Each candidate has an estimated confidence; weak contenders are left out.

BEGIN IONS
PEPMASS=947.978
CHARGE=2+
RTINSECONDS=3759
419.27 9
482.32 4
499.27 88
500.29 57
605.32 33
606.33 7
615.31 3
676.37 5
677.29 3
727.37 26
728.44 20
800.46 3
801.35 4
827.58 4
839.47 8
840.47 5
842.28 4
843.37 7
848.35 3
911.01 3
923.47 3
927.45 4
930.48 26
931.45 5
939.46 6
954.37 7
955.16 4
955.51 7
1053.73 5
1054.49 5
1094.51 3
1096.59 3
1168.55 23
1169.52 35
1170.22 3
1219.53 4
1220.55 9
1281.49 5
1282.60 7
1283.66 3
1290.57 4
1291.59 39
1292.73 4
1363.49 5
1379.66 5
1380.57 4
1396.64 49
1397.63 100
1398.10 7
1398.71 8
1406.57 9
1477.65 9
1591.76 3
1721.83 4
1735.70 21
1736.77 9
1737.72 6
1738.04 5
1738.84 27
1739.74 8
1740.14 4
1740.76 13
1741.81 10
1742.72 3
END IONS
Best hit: (tmtpro)-NADAYDVDLDGPVAR
Reliability: 99%
Molecular formula: C75[13C]7H128N20[15N]2O29; Theoretical neutral mass: 1893.9393 Da; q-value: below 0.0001; Organism: Streptomyces formicae; Neutral mass: 1893.941 Da; Residues the ladder does not order: A2-D3, G11-R15
Assigned peaks:
- y5, 499.27
- y7, 727.37
- y8, 842.28
- y11, 1219.53
- y12, 1290.57
- b1, 419.27
- b3, 605.32
- b4, 676.37
- b5, 839.47
- b6, 954.37
- b8, 1168.55
- b9, 1281.49
- b10, 1396.64
- y5-NH3, 482.32
- y9-H2O, 923.47
- b10-NH3, 1379.66
- b3 isotope, 606.33
- b5 isotope, 840.47
- b10-NH3 isotope, 1380.57

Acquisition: Sampled organism(s): Streptomyces formicae. Sample details: material: whole-cell biomass; medium: SFM agar; time: 5 days growth. Digest: trypsin. Acquisition details: instrument Orbitrap Eclipse, fragmentation CID. Fragment m/z values are accurate only to about 0.5.